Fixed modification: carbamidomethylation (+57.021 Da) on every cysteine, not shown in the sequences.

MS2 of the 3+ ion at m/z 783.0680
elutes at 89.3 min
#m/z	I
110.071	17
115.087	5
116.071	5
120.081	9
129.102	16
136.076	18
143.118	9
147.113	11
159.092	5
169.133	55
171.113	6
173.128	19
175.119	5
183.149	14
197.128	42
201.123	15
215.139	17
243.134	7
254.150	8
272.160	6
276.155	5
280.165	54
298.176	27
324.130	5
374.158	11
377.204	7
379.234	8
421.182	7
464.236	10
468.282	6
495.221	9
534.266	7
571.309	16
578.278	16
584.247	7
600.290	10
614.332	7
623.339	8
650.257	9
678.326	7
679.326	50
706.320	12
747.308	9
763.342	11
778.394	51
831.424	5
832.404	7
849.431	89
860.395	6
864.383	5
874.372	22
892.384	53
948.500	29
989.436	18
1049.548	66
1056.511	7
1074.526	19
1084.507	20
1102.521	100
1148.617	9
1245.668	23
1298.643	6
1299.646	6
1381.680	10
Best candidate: EIYYHGEPIPVTVAVTNSTEK
Probability: 0.99
Lower-ranked matches: none found
Mods: none | Calculated mass: 2346.1743 Da | Backbone bonds with an ion: 17 of 20 | Precursor neutral mass: 2346.182 Da | Order taken from the database: E1-I2, Y3-H5
Assigned peaks:
y(1)+	147.113
y(2)+	276.155
y(3)+	377.204
y(4)+	464.236
y(5)+	578.278
y(6)+	679.326
y(7)+	778.394
y(8)+	849.431
y(9)+	948.500
y(10)+	1049.548
y(11)+	1148.617
y(12)+	1245.668
y(12)++	623.339
b(2)+	243.134
b(5)+	706.320
b(6)+	763.342
b(7)+	892.384
b(8)+	989.436
b(8)++	495.221
b(9)+	1102.521
b(10)++	600.290
b(11)+	1298.643
y(1)-H2O+	129.102
y(8)-H2O+	831.424
y(8)-NH3+	832.404
y(12)-H2O++	614.332
b(7)-H2O+	874.372
b(9)-H2O+	1084.507
b(12)-H2O+	1381.680
a(2)+	215.139
a(5)+	678.326
a(7)+	864.383
a(9)+	1074.526
internal VA-CO	143.118
internal PV-CO	169.133
internal VA	171.113
internal VT-CO	173.128
internal PV	197.128
internal VT	201.123
internal TVA-H2O	254.150
internal TVA	272.160
internal PVT-H2O	280.165
internal PVT	298.176
internal HGE	324.130
internal HGEP	421.182
internal PVTVA	468.282
Imm-H	110.071
Imm-Y	136.076
b(11)+ iso1	1299.646

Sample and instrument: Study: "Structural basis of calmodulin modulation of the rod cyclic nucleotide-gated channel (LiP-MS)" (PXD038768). The sample under study is from Bos taurus. Recorded for this sample: material: rod outer segment membranes. The protease used was trypsin. Instrument: Orbitrap Exploris 480, HCD.